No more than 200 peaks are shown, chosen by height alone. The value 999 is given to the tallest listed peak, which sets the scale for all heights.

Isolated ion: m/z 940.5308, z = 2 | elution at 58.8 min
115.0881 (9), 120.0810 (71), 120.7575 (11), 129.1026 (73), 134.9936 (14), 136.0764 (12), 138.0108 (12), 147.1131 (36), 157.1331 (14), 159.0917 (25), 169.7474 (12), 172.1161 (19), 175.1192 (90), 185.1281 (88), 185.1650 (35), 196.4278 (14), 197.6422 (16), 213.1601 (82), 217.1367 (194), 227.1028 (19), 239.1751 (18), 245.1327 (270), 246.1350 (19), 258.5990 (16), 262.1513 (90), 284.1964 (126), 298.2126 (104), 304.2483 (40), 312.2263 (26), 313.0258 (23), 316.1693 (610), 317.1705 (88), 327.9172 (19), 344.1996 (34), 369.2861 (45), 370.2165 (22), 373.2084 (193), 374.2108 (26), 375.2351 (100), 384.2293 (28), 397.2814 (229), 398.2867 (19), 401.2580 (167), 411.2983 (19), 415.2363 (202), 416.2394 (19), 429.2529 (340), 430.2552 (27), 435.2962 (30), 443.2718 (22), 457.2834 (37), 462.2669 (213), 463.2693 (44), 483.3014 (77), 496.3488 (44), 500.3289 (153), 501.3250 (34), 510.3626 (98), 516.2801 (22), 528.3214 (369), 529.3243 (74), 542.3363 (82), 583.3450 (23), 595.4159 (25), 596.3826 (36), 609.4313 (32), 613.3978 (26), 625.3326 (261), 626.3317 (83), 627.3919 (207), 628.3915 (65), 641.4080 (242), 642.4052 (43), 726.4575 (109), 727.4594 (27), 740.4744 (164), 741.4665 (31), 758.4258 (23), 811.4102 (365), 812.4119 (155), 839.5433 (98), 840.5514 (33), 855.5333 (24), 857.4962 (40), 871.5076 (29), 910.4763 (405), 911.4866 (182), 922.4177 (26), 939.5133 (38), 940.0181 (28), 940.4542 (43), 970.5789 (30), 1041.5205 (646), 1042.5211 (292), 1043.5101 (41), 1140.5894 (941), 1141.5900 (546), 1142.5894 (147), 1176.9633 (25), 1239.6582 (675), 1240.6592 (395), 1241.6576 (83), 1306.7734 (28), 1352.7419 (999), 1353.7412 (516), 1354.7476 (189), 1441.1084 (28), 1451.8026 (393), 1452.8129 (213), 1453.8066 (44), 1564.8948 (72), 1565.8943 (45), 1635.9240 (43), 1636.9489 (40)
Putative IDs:
* MLALVLVVMVWYSISR | 0.99
PTMs: none | Formula: C89H146N20O20S2 | Monoisotopic mass: 1879.0464 Da | Precursor mass error: +0.4 ppm | Backbone bonds with an ion: 14 of 15 | Protein: CMP-N-acetylneuraminate-beta-galactosamide-alpha-2,3-sialyltransferase 4 (ST3GAL4, Q11206) | Protein positions: 12-27 | Species: Homo sapiens | Measured neutral mass: 1879.047 Da | Order not fixed by the main ion series: M1-L2
Interpreted peaks:
y1	175.12
y2	262.15
y3	375.24
y4	462.27
y5	625.33
y6	811.41
y7	910.48
y8	1041.52
y9	1140.59
y10	1239.66
y11	1352.74
y12	1451.80
y13	1564.89
y14	1635.92
b2	245.13
b3	316.17
b4	429.25
b5	528.32
b6	641.41
b7	740.47
b8	839.54
b9	970.58
a2	217.14
a4	401.26
a5	500.33
LA-CO internal	157.13
LA internal	185.13
LV-CO internal	185.17
LV internal	213.16
ALV internal	284.20
LAL internal	298.21
VLV internal	312.23
LALV internal	397.28
VLVV internal	411.30
LVVM internal	443.27
immonium Y	136.08
immonium W	159.09
b2 isotope	246.14
b3 isotope	317.17
LALV internal isotope	398.29
b4 isotope	430.26
y4 isotope	463.27
b5 isotope	529.32
y5 isotope	626.33
y6 isotope	812.41
b8 isotope	840.55
y7 isotope	911.49
y8 isotope	1042.52
y9 isotope	1141.59
y9 2nd isotope	1142.59
y10 isotope	1240.66
y10 2nd isotope	1241.66
y11 isotope	1353.74
y11 2nd isotope	1354.75
y12 isotope	1452.81
y12 2nd isotope	1453.81
y13 isotope	1565.89

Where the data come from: Sampled organism(s): Homo sapiens. These are HCD spectra.